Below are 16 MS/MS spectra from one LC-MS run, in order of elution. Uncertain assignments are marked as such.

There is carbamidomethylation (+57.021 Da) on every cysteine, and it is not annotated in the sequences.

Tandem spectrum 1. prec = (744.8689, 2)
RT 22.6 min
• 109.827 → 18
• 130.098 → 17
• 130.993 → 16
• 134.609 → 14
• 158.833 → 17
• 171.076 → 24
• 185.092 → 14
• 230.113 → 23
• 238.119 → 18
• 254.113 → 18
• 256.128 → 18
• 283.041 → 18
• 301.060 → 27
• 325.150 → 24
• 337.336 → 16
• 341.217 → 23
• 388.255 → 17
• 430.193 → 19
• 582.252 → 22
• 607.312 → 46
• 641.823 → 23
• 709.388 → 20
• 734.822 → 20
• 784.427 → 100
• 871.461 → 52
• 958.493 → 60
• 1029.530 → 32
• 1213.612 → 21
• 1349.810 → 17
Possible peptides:
#1 TSSPSASSPGGNALQK	0.90
Annotated peaks:
• 109.827 → 18 unknown
• 130.098 → 17 unknown
• 130.993 → 16 unknown
• 134.609 → 14 unknown
• 158.833 → 17 unknown
• 171.076 → 24 b2-H2O+
• 185.092 → 14 internal SP
• 230.113 → 23 unknown
• 238.119 → 18 internal PSA-H2O
• 254.113 → 18 unknown
• 256.128 → 18 internal PSA
• 283.041 → 18 unknown
• 301.060 → 27 unknown
• 325.150 → 24 unknown
• 337.336 → 16 unknown
• 341.217 → 23 unknown
• 388.255 → 17 y3+
• 430.193 → 19 internal PSASS
• 582.252 → 22 unknown
• 607.312 → 46 y13++
• 641.823 → 23 y14-H2O++
• 709.388 → 20 unknown
• 734.822 → 20 unknown
• 784.427 → 100 y8+
• 871.461 → 52 y9+
• 958.493 → 60 y10+
• 1029.530 → 32 y11+
• 1213.612 → 21 y13+
• 1349.810 → 17 unknown

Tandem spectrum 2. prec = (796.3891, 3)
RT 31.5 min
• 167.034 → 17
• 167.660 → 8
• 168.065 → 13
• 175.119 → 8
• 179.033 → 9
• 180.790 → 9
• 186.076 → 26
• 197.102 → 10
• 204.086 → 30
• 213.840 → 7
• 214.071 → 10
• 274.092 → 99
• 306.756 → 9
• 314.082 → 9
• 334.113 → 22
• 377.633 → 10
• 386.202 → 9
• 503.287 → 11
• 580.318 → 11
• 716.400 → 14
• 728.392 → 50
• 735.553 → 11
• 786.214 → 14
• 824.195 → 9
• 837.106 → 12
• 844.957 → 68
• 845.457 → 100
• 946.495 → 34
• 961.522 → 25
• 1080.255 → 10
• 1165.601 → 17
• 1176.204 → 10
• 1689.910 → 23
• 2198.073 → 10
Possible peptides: unidentified

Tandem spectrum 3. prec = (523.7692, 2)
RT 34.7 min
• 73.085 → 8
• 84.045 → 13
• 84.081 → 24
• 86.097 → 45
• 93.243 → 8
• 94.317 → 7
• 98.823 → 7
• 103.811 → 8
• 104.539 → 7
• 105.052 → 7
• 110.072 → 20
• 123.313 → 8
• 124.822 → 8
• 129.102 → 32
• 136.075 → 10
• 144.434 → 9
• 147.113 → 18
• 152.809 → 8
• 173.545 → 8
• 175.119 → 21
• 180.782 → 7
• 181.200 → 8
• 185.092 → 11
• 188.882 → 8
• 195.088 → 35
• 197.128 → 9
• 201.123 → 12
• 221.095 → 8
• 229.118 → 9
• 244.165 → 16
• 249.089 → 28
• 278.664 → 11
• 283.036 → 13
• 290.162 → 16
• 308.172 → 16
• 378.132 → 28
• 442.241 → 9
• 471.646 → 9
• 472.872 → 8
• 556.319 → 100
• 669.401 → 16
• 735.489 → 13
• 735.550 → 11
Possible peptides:
#1 M(+15.99)TEIPAVNR	0.90
Annotated peaks:
• 73.085 → 8 unknown
• 84.045 → 13 immonium E-H2O
• 84.081 → 24 unknown
• 86.097 → 45 immonium L/I
• 93.243 → 8 unknown
• 94.317 → 7 unknown
• 98.823 → 7 unknown
• 103.811 → 8 unknown
• 104.539 → 7 unknown
• 105.052 → 7 unknown
• 110.072 → 20 unknown
• 123.313 → 8 unknown
• 124.822 → 8 unknown
• 129.102 → 32 unknown
• 136.075 → 10 unknown
• 144.434 → 9 unknown
• 147.113 → 18 unknown
• 152.809 → 8 unknown
• 173.545 → 8 unknown
• 175.119 → 21 y1+
• 180.782 → 7 unknown
• 181.200 → 8 unknown
• 185.092 → 11 b2-CH4SO+
• 188.882 → 8 unknown
• 195.088 → 35 unknown
• 197.128 → 9 unknown
• 201.123 → 12 unknown
• 221.095 → 8 a2+
• 229.118 → 9 unknown
• 244.165 → 16 unknown
• 249.089 → 28 b2+
• 278.664 → 11 y5++
• 283.036 → 13 unknown
• 290.162 → 16 unknown
• 308.172 → 16 unknown
• 378.132 → 28 b3+
• 442.241 → 9 y4-NH3+
• 471.646 → 9 unknown
• 472.872 → 8 unknown
• 556.319 → 100 y5+
• 669.401 → 16 y6+
• 735.489 → 13 unknown
• 735.550 → 11 unknown

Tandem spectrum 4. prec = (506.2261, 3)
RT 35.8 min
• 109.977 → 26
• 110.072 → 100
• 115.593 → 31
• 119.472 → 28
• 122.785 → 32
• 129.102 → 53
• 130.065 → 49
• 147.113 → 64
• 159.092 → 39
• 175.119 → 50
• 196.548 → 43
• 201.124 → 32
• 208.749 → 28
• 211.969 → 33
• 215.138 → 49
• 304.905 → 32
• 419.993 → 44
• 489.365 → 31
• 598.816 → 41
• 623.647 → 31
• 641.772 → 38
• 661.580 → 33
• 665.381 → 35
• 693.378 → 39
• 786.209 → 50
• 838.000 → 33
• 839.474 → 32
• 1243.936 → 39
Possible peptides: unidentified

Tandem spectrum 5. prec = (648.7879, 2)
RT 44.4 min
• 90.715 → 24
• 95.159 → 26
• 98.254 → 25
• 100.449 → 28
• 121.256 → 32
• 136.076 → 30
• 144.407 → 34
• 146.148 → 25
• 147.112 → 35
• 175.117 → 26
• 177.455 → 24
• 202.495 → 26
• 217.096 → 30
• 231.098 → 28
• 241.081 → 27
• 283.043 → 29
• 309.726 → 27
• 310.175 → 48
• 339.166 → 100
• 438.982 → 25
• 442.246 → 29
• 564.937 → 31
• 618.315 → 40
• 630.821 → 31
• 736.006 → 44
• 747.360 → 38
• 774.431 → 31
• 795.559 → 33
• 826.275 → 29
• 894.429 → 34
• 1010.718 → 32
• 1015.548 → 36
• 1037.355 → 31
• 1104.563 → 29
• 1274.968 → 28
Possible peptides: no reliable match

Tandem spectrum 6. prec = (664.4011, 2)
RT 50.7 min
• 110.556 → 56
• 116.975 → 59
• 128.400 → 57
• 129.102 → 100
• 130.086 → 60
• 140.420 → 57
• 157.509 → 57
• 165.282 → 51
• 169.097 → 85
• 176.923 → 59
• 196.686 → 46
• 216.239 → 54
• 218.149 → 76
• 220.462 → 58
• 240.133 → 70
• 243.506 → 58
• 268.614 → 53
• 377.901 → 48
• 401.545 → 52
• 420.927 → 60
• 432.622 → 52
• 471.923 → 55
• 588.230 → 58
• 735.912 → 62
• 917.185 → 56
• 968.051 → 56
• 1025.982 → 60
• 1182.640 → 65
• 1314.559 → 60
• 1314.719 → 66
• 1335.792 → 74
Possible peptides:
#1 KAVLLIGEQGTAK	0.55
#2 anything else	0.45
Annotated peaks:
• 110.556 → 56 unknown
• 116.975 → 59 unknown
• 128.400 → 57 unknown
• 129.102 → 100 y1-H2O+
• 130.086 → 60 y1-NH3+
• 140.420 → 57 unknown
• 157.509 → 57 unknown
• 165.282 → 51 unknown
• 169.097 → 85 unknown
• 176.923 → 59 unknown
• 196.686 → 46 unknown
• 216.239 → 54 unknown
• 218.149 → 76 y2+
• 220.462 → 58 unknown
• 240.133 → 70 unknown
• 243.506 → 58 unknown
• 268.614 → 53 unknown
• 377.901 → 48 unknown
• 401.545 → 52 unknown
• 420.927 → 60 unknown
• 432.622 → 52 unknown
• 471.923 → 55 unknown
• 588.230 → 58 unknown
• 735.912 → 62 unknown
• 917.185 → 56 unknown
• 968.051 → 56 unknown
• 1025.982 → 60 unknown
• 1182.640 → 65 unknown
• 1314.559 → 60 unknown
• 1314.719 → 66 unknown
• 1335.792 → 74 unknown

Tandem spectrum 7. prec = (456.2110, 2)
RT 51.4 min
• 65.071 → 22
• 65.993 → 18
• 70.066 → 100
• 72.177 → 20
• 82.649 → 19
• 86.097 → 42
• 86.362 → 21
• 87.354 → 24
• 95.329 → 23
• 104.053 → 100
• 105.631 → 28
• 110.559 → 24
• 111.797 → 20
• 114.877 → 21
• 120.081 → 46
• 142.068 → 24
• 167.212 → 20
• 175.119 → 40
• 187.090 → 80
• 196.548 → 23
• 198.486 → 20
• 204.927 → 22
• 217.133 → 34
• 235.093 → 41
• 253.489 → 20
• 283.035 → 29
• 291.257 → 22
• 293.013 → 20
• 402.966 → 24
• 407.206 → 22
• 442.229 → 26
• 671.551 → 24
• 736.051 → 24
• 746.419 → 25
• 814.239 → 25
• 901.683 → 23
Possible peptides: none found

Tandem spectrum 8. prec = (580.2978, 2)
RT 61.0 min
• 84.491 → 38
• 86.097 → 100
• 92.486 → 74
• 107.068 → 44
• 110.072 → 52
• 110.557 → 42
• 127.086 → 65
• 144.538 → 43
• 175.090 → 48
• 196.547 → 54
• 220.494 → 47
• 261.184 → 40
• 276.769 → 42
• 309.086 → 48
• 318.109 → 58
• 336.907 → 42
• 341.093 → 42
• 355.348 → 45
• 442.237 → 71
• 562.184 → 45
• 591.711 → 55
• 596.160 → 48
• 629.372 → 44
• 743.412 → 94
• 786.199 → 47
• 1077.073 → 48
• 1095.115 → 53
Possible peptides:
#1 AMDVNGLAAAAR	0.90
Annotated peaks:
• 84.491 → 38 unknown
• 86.097 → 100 immonium L/I
• 92.486 → 74 unknown
• 107.068 → 44 unknown
• 110.072 → 52 unknown
• 110.557 → 42 unknown
• 127.086 → 65 unknown
• 144.538 → 43 unknown
• 175.090 → 48 a2+
• 196.547 → 54 unknown
• 220.494 → 47 unknown
• 261.184 → 40 unknown
• 276.769 → 42 unknown
• 309.086 → 48 unknown
• 318.109 → 58 b3+
• 336.907 → 42 unknown
• 341.093 → 42 unknown
• 355.348 → 45 unknown
• 442.237 → 71 y5-NH3+
• 562.184 → 45 unknown
• 591.711 → 55 unknown
• 596.160 → 48 unknown
• 629.372 → 44 y7+
• 743.412 → 94 y8+
• 786.199 → 47 unknown
• 1077.073 → 48 unknown
• 1095.115 → 53 unknown

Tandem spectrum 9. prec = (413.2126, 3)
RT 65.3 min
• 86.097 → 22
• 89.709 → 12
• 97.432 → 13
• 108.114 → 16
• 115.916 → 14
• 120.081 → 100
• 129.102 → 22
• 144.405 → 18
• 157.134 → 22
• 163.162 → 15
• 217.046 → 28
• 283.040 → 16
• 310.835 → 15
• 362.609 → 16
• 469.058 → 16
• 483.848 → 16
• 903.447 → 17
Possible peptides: no reliable match

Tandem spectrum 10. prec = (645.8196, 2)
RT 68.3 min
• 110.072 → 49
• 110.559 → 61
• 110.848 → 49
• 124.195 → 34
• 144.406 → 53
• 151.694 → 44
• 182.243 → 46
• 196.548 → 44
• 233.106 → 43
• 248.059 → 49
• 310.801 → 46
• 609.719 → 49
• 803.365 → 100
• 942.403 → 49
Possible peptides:
#1 LSSVTPEDWTR	0.60
#2 anything else	0.40
Annotated peaks:
• 110.072 → 49 unknown
• 110.559 → 61 unknown
• 110.848 → 49 unknown
• 124.195 → 34 unknown
• 144.406 → 53 unknown
• 151.694 → 44 unknown
• 182.243 → 46 unknown
• 196.548 → 44 unknown
• 233.106 → 43 unknown
• 248.059 → 49 unknown
• 310.801 → 46 unknown
• 609.719 → 49 unknown
• 803.365 → 100 y6+
• 942.403 → 49 unknown

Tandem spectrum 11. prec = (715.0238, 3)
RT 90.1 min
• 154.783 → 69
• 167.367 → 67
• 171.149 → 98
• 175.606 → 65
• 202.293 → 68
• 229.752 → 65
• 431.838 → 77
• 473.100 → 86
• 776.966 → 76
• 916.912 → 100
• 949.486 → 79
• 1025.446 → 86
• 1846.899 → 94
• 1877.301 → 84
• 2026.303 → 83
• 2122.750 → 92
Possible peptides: no peptide assigned

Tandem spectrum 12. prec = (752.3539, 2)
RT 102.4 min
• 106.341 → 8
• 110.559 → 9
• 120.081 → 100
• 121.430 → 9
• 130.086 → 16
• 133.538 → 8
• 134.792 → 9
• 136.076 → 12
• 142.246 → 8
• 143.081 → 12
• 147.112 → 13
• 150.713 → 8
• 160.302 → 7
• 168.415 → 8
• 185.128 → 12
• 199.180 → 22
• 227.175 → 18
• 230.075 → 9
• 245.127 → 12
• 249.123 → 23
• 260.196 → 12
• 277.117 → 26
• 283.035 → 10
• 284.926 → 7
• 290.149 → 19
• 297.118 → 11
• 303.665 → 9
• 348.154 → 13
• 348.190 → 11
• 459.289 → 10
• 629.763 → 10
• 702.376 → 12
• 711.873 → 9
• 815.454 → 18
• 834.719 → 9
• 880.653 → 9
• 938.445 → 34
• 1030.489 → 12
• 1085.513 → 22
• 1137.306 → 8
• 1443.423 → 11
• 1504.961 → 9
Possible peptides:
#1 AAFEFSETETMLK	0.99
Annotated peaks:
• 106.341 → 8 unknown
• 110.559 → 9 unknown
• 120.081 → 100 immonium F
• 121.430 → 9 unknown
• 130.086 → 16 y1-NH3+
• 133.538 → 8 unknown
• 134.792 → 9 unknown
• 136.076 → 12 unknown
• 142.246 → 8 unknown
• 143.081 → 12 b2+
• 147.112 → 13 y1+
• 150.713 → 8 unknown
• 160.302 → 7 unknown
• 168.415 → 8 unknown
• 185.128 → 12 unknown
• 199.180 → 22 unknown
• 227.175 → 18 unknown
• 230.075 → 9 unknown
• 245.127 → 12 unknown
• 249.123 → 23 unknown
• 260.196 → 12 y2+
• 277.117 → 26 unknown
• 283.035 → 10 unknown
• 284.926 → 7 unknown
• 290.149 → 19 b3+
• 297.118 → 11 unknown
• 303.665 → 9 unknown
• 348.154 → 13 internal AFE
• 348.190 → 11 unknown
• 459.289 → 10 unknown
• 629.763 → 10 unknown
• 702.376 → 12 unknown
• 711.873 → 9 unknown
• 815.454 → 18 unknown
• 834.719 → 9 unknown
• 880.653 → 9 unknown
• 938.445 → 34 y8+
• 1030.489 → 12 unknown
• 1085.513 → 22 y9+
• 1137.306 → 8 unknown
• 1443.423 → 11 unknown
• 1504.961 → 9 unknown

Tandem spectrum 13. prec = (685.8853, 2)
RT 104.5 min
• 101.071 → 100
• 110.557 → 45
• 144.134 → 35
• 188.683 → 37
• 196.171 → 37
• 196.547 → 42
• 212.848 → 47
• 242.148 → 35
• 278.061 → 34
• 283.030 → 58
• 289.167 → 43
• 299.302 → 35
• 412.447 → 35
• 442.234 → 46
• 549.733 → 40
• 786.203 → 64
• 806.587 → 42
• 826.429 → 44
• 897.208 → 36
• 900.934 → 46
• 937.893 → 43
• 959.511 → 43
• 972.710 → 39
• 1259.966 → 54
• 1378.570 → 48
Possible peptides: not identified

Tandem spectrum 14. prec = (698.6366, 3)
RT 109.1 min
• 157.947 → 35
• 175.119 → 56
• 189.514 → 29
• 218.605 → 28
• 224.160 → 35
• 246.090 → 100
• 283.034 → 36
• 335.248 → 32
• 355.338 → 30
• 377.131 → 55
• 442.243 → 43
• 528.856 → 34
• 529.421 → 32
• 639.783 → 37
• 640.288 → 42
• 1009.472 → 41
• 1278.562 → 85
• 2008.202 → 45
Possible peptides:
#1 MNMVQPDPGDWNSYFHR	0.90
Annotated peaks:
• 157.947 → 35 unknown
• 175.119 → 56 y1+
• 189.514 → 29 unknown
• 218.605 → 28 unknown
• 224.160 → 35 unknown
• 246.090 → 100 b2+
• 283.034 → 36 unknown
• 335.248 → 32 unknown
• 355.338 → 30 unknown
• 377.131 → 55 b3+
• 442.243 → 43 unknown
• 528.856 → 34 unknown
• 529.421 → 32 unknown
• 639.783 → 37 y10++
• 640.288 → 42 y10++ M+1
• 1009.472 → 41 unknown
• 1278.562 → 85 y10+
• 2008.202 → 45 unknown

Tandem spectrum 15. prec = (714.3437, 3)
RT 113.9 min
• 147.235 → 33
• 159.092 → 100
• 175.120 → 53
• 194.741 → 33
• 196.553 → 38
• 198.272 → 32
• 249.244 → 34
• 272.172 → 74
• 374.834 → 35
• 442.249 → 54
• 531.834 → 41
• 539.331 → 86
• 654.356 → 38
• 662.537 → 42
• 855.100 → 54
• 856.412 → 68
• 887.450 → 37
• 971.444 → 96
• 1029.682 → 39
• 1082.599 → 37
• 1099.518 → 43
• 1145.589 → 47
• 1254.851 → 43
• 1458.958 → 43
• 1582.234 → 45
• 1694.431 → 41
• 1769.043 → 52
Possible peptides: none found

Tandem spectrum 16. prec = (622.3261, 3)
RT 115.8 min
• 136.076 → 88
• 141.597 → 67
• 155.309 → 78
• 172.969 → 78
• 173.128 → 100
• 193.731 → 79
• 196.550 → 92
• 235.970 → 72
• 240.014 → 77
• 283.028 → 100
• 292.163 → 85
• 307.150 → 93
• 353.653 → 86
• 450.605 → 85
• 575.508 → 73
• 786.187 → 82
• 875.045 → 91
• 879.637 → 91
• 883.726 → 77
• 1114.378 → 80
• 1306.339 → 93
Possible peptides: no confident match

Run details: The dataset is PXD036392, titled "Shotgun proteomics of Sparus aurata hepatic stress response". Sample species: Sparus aurata. Protein cleavage by trypsin. Recorded on Q Exactive.